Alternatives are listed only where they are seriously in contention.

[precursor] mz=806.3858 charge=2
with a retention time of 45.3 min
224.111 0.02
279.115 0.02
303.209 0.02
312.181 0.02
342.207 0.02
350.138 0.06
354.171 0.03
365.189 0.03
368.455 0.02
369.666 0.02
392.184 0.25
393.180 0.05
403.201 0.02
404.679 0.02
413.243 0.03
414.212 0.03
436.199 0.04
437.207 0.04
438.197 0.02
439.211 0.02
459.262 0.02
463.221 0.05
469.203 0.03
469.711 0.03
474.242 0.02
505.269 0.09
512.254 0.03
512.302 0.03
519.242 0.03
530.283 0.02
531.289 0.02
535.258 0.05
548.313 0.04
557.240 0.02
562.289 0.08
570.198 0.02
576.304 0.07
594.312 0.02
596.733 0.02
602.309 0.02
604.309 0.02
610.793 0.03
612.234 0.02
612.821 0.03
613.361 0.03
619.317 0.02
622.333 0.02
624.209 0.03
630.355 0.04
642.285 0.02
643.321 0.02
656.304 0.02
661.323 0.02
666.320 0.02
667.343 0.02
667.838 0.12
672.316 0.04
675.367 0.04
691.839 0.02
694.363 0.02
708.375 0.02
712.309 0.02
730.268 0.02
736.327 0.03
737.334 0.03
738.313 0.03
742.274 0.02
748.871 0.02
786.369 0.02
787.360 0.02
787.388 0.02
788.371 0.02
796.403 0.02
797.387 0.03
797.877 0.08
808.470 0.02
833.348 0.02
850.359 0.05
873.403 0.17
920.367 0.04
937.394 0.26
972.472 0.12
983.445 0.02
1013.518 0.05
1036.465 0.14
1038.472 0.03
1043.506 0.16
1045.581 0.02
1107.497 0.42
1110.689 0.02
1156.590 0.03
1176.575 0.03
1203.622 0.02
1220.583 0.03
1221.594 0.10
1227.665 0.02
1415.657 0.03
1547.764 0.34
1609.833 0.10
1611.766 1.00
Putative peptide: YDLIAVSNHYGGM[+15.9949]R (confident)
Formula: C70H106N20O22S
Cleavages seen: 9 of 13
Precursor neutral mass: 1610.757 Da
Peak annotations: [(392.184, "b3"), (413.243, "int DLIA"), (436.199, "y4"), (469.203, "y8^2"), (505.269, "b4"), (548.313, "a5"), (576.304, "b5"), (610.793, "y11^2"), (667.343, "y12^2"), (675.367, "b6"), (736.327, "y6"), (786.369, "y7-CH4SO"), (797.387, "precursor-H2O^2"), (797.877, "precursor-NH3^2"), (833.348, "y7-NH3"), (850.359, "y7"), (873.403, "y8-CH4SO"), (920.367, "y8-NH3"), (937.394, "y8"), (972.472, "y9-CH4SO"), (1013.518, "b9"), (1036.465, "y9"), (1043.506, "y10-CH4SO"), (1107.497, "y10"), (1156.590, "y11-CH4SO"), (1176.575, "b10"), (1220.583, "y11"), (1611.766, "precursor")]

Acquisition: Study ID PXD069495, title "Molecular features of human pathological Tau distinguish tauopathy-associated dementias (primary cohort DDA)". The material is from Homo sapiens. Conditions of this sample: material: cerebral cortex; clinical group: chronic traumatic encephalopathy; extract: sarkosyl-insoluble fraction. Protein digestion was performed with trypsin. Instrument: timsTOF Pro.